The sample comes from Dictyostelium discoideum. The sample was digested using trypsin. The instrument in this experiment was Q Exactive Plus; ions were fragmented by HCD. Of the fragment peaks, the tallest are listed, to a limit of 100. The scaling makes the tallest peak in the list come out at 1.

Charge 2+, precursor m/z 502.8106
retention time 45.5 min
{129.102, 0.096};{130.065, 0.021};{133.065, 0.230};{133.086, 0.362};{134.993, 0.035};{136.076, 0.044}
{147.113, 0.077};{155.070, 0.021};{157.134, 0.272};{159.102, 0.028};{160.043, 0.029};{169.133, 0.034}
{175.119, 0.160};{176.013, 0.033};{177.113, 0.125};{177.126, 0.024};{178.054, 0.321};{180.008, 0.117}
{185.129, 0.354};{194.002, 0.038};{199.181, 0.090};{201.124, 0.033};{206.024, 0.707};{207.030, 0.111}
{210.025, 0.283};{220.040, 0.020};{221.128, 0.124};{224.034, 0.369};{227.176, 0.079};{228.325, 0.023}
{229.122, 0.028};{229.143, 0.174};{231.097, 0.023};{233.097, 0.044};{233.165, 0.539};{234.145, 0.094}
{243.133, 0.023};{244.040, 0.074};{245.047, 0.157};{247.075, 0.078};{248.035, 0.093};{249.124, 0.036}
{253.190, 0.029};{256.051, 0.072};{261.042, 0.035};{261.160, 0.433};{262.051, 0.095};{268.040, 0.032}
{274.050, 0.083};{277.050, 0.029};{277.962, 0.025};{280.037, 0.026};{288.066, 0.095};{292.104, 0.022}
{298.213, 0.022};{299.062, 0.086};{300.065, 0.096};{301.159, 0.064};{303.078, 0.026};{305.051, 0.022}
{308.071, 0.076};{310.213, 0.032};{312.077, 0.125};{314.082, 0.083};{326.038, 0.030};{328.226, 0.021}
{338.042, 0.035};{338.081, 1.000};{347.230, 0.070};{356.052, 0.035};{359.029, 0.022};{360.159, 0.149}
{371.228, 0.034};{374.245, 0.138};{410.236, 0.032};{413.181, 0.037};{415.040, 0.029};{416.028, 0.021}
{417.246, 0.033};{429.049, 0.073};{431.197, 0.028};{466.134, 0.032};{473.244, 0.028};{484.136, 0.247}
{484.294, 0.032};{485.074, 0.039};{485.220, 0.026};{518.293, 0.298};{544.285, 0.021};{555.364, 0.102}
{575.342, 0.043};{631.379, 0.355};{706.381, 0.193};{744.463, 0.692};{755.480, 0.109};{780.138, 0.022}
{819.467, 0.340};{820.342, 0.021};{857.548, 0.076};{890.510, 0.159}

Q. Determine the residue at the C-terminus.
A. That is arginine (R).

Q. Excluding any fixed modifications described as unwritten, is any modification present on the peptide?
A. The answer is no.

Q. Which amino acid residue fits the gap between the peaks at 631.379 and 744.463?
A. Gap of 113.084 observed, consistent with residue mass 113.084 for leucine or isoleucine (L/I).

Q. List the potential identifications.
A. FLLLTLER
ID confidence: 0.98

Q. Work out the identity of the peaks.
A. 175.12 [y_1]; 233.17 [a_2]; 261.16 [b_2]; 310.21 [int. LLT-H2O]; 328.23 [int. LLT]; 374.25 [b_3]; 417.25 [y_3]; 518.29 [y_4]; 631.38 [y_5]; 744.46 [y_6]; 857.55 [y_7]
Apparently also in the isolation window: IAIMDILSK (2+, m/z 502.30): 147.11 [y_1]; 185.13 [b_2]; 234.15 [y_2]; 298.21 [b_3]; 347.23 [y_3]; 575.34 [y_5]; 706.38 [y_6]; 819.47 [y_7]